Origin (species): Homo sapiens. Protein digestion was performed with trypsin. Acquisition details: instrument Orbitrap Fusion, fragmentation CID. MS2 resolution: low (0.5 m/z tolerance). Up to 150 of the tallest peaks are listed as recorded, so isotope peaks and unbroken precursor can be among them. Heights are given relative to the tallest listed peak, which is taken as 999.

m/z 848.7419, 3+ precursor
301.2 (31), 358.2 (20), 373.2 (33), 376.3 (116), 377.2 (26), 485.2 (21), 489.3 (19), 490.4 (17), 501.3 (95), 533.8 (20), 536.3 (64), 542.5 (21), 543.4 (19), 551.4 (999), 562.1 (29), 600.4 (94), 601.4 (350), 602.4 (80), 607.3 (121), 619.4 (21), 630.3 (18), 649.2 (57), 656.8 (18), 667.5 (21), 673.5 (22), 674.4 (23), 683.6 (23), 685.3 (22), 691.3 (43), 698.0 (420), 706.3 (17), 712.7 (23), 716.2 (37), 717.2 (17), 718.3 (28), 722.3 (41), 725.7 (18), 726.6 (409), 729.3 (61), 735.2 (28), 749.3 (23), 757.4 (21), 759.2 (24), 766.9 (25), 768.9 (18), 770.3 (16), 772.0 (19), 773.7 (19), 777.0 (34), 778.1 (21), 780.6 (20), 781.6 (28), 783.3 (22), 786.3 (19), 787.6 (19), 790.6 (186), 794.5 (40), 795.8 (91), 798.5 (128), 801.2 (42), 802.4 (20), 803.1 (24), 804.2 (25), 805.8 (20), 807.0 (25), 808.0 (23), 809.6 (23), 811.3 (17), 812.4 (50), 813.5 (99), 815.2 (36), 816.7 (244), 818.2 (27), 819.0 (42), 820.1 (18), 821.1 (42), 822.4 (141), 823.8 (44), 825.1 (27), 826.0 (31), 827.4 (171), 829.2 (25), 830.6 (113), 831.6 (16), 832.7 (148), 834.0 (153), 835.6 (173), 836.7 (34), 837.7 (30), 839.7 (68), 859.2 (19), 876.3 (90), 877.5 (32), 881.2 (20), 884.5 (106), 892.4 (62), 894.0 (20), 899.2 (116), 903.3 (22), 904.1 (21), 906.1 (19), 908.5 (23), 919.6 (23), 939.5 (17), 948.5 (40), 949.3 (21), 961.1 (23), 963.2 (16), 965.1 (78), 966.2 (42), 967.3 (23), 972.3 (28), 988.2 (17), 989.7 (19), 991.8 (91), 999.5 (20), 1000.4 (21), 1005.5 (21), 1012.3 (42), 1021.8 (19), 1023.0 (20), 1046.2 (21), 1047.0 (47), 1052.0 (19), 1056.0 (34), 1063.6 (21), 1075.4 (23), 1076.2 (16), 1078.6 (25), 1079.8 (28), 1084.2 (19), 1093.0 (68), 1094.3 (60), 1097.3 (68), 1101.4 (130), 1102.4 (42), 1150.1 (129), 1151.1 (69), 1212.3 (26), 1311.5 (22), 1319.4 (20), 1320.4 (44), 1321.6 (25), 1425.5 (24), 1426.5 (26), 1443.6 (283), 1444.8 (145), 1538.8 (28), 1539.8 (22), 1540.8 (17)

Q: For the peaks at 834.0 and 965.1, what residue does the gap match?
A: With a residue mass of 131.0, methionine (M) matches the gap of 131.1.

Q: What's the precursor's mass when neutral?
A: 2543.204 Da, i.e. (m/z − 1.00728) × 3.

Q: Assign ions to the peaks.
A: 376.3 y1+ +K[TMT6plex], 601.4 y3+ +PQ, 729.3 y4+ +Q, 876.3 y5+ +F, 1101.4 y7+ +PQ, 551.4 y7++, 698.0 y10++ +PPV, 726.6 y11++ +G, 790.6 y12++ +Q, 884.5 y14++ +GM, 991.8 y16++ +SQ, 1056.0 y17++ +Q, 562.1 b4+, 834.0 b7+ +SQG, 965.1 b8+ +M, 1150.1 b10+ +QG, 1443.6 b13+ +PPV, 759.2 b6-H2O+, 899.2 b16-H2O++, 377.2 y1+ 13C, 602.4 y3+ 13C, 966.2 b8+ 13C, 1102.4 y7+ 13C, 1151.1 b10+ 13C

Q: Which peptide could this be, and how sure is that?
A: {"[Acetyl]-M[Oxidation]DEQSQGMQGPPVPQFQPQK[TMT6plex]": "98%"}

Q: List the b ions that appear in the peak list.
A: b4, b7, b8, b10 and b13.

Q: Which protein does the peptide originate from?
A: Serine/threonine-protein kinase Nek7 (NEK7, Q8TDX7), residues 1 to 20.

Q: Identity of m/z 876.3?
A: At m/z 876.3 the ion is y5+, which denotes the last 5 residues (FQPQK), charge 1+.